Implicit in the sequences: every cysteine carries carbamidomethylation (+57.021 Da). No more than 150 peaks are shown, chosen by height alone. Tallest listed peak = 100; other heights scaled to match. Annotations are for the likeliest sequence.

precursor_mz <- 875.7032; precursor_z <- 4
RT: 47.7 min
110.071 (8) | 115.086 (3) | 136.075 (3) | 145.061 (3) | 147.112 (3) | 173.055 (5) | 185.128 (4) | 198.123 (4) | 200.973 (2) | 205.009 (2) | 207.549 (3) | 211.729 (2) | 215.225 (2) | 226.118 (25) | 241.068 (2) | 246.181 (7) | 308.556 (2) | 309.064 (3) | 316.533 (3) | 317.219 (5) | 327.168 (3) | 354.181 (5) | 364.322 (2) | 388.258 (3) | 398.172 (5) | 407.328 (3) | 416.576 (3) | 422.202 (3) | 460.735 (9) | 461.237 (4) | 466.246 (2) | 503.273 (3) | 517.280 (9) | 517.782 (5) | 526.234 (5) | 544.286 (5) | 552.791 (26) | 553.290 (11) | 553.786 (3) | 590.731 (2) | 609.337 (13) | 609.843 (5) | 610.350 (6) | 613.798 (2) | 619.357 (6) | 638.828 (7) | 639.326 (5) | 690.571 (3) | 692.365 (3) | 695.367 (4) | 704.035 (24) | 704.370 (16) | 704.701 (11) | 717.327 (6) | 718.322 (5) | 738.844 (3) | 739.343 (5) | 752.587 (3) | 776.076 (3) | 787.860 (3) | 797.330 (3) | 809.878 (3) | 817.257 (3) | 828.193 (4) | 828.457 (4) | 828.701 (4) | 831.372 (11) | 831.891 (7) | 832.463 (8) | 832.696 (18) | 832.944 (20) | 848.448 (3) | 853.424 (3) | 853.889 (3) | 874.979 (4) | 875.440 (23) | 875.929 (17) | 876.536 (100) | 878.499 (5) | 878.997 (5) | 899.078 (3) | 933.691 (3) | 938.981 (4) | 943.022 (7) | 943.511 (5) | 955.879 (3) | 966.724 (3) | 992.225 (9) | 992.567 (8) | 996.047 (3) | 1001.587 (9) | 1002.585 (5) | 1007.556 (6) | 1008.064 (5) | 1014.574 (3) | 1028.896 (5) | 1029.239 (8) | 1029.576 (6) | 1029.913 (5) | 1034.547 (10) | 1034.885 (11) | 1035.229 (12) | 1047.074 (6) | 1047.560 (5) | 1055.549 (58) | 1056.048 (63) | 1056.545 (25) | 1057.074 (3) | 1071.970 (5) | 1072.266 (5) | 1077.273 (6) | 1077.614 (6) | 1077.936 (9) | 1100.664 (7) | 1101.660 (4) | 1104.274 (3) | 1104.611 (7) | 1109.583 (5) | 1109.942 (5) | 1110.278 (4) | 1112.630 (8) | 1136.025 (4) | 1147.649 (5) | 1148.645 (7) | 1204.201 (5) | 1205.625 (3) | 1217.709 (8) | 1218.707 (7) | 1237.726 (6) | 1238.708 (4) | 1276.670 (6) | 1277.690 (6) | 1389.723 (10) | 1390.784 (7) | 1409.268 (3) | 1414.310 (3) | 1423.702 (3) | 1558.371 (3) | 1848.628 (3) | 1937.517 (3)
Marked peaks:
y1 +K: 147.112
y2 +V: 246.181
y3 +A: 317.219
y4 +A: 388.258
y13^2+: 619.357
y21^2+: 1055.549
y21^3+: 704.035
y30^3+: 1034.547
y32^3+ +PQ: 1109.583
b2 +GD: 173.055
b4 +PQ: 398.172
b5 +Q: 526.234
b12^2+: 638.828
b13 +I: 1389.723
b13^2+: 695.367
y13-H2O^2+: 610.350
y15-NH3: 1390.784
a2: 145.061
internal PQQ: 354.181
imm. H: 110.071
imm. Y: 136.075
b12^2+ M+1: 639.326
y21^3+ M+1: 704.370
y21^3+ M+2: 704.701
y30^3+ M+1: 1034.885
y30^3+ M+2: 1035.229
y21^2+ M+1: 1056.048
y21^2+ M+2: 1056.545
Proposed peptides:
1. GDPQQQSITHIAIPQEAYNAVHVSGSPTALAAVK picked at isotope +1 (90%)
Mods: none
Matched intensity: 32%
Protein match: Transcriptional regulator QRICH1 (QRICH1, Q2TAL8)
Location: 320-353
Taxon: Homo sapiens
Neutral mass: 3498.784 Da (M+1 peak)

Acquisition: The analysed material came from Homo sapiens. Proteolysis was carried out with trypsin. Ion dissociation was performed by HCD.